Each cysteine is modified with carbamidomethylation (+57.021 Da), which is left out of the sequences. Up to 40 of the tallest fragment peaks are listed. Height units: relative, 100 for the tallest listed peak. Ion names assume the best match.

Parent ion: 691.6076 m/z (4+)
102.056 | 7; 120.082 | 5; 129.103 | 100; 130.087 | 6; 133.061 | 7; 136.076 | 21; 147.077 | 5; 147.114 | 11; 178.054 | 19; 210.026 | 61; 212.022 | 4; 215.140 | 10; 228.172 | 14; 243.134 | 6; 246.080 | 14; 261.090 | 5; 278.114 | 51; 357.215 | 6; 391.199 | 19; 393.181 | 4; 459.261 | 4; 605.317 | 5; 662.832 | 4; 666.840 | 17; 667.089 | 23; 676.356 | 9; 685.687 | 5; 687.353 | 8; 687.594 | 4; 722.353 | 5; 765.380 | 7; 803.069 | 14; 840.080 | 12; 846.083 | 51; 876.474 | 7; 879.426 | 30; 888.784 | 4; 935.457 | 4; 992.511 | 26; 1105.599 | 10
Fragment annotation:
147.114 → y1 +K
605.317 → y5
676.356 → y6 +A
876.474 → y8 +SL
765.380 → y20+++
803.069 → y21+++ +L
846.083 → y22+++ +E
888.784 → y23+++ +K
666.840 → y23++++
228.172 → b2 +VK
357.215 → b3 +E
129.103 → y1-H2O
130.087 → y1-NH3
687.353 → parent-NH3++++
102.056 → imm(E)
667.089 → y23++++ M+1
ID: VKELESSEDRLDKTEQSLASELEK
Conf.: good, 90%
Modifications: none; Molecular formula: C115H195N31O47; Precursor mass error: +6.9 ppm

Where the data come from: Sample organism: Homo sapiens. Enzymatic digestion was performed using trypsin. The fragmentation method was HCD.